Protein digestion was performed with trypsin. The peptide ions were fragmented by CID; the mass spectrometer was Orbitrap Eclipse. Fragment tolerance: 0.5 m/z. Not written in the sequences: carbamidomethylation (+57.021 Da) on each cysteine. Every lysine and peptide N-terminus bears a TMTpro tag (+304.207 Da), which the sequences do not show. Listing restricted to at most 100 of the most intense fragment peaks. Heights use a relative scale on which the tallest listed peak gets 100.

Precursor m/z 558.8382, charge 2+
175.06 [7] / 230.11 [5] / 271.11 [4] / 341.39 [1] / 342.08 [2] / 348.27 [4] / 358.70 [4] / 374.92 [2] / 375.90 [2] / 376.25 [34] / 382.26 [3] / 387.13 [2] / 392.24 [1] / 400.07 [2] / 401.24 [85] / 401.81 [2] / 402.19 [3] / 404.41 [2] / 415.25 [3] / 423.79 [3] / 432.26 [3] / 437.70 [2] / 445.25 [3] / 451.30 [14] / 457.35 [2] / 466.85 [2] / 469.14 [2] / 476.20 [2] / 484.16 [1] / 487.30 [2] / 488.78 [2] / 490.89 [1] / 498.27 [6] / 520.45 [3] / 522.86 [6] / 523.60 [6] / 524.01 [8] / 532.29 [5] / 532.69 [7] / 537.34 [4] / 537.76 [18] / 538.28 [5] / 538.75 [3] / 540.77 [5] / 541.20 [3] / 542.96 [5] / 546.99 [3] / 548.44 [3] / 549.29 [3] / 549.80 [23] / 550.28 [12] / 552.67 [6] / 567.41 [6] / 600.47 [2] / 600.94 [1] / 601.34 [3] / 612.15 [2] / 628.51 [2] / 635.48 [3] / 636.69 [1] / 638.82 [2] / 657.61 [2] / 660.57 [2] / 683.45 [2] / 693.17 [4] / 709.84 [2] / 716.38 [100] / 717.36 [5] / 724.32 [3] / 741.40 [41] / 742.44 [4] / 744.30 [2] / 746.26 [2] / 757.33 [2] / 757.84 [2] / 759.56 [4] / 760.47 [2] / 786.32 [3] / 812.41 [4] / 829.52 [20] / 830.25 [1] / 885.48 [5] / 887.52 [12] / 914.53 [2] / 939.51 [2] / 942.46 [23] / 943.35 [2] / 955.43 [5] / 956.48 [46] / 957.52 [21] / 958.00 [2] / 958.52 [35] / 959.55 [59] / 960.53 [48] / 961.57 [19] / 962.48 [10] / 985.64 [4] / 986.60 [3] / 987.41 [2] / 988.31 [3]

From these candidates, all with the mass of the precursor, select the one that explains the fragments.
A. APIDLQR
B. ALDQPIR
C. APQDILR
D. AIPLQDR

Choice C, APQDILR.

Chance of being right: 90%
Identified fragments: 175.06 [y1] | 348.27 [a1] | 376.25 [b1] | 401.24 [y3] | 445.25 [a2] | 498.27 [y4-H2O] | 549.80 [p-H2O++] | 601.34 [b3] | 716.38 [b4] | 717.36 [b4 isotope] | 741.40 [y6] | 742.44 [y6 isotope] | 812.41 [b5-NH3] | 829.52 [b5] | 942.46 [b6] | 943.35 [b6 isotope]